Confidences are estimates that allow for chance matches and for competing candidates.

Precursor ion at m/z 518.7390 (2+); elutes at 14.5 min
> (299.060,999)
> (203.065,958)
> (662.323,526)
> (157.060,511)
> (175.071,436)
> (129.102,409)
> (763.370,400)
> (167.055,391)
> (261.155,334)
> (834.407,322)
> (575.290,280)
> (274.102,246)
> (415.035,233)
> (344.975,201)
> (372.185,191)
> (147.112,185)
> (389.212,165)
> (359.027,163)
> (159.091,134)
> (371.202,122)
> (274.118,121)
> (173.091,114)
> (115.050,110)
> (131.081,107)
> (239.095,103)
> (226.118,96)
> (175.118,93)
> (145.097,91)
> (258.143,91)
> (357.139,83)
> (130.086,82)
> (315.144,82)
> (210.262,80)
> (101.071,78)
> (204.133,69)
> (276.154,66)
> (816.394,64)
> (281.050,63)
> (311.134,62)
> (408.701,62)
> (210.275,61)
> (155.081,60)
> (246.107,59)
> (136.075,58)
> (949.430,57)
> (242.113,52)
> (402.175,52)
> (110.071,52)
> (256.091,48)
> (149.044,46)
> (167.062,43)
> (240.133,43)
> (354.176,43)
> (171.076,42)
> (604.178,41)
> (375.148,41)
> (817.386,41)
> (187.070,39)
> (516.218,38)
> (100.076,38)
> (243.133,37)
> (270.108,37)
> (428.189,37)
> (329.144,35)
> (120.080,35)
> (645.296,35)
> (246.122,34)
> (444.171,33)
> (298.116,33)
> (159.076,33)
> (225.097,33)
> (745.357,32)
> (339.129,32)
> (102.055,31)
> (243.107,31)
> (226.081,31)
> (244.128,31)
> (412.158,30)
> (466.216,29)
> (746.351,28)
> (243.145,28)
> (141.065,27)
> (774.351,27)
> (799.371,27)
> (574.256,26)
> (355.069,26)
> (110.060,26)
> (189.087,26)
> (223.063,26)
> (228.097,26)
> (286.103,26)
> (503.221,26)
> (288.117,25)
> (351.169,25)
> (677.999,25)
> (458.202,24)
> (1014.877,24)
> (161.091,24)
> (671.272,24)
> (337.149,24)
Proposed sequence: SDATSWQNK
Probability: 0.99
Mods: none
Calculated mass: 1035.4621 Da
Share of listed intensity explained: 58%
Bond coverage: 8 of 8
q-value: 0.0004
Source protein: Major antigen-like (LOC116302485, A0A6P8ILG1)
Position in protein: 2424-2432
Observed mass: 1035.463 Da
Termini: one end was not made by the enzyme
Peak labels:
147.112: y(1)
261.155: y(2)
389.212: y(3)
575.290: y(4)
662.323: y(5)
763.370: y(6)
834.407: y(7)
949.430: y(8)
203.065: b(2)
274.102: b(3)
375.148: b(4)
129.102: y(1)-H2O
130.086: y(1)-NH3
243.145: y(2)-H2O
244.128: y(2)-NH3
371.202: y(3)-H2O
372.185: y(3)-NH3
645.296: y(5)-NH3
745.357: y(6)-H2O
816.394: y(7)-H2O
817.386: y(7)-NH3
408.701: y(7)-H2O++
466.216: y(8)-H2O++
256.091: b(3)-H2O
357.139: b(4)-H2O
444.171: b(5)-H2O
175.071: a(2)
246.107: a(3)
145.097: int(AT-CO)
155.081: int(AT-H2O)
159.076: int(DA-CO)
161.091: int(TS-CO)
171.076: int(TS-H2O)
173.091: int(AT)
187.070: int(DA)
189.087: int(TS)
243.107: int(QN)
246.122: int(SW-CO)
270.108: int(DAT-H2O)
274.118: int(SW)
288.117: int(DAT)
315.144: int(WQ)
402.175: int(SWQ)
503.221: int(TSWQ)
516.218: int(SWQN)
101.071: Imm-Q
159.091: Imm-W

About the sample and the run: The sample is from Actinia fragacea. Protease for the digest: trypsin. Measured on Q Exactive HF.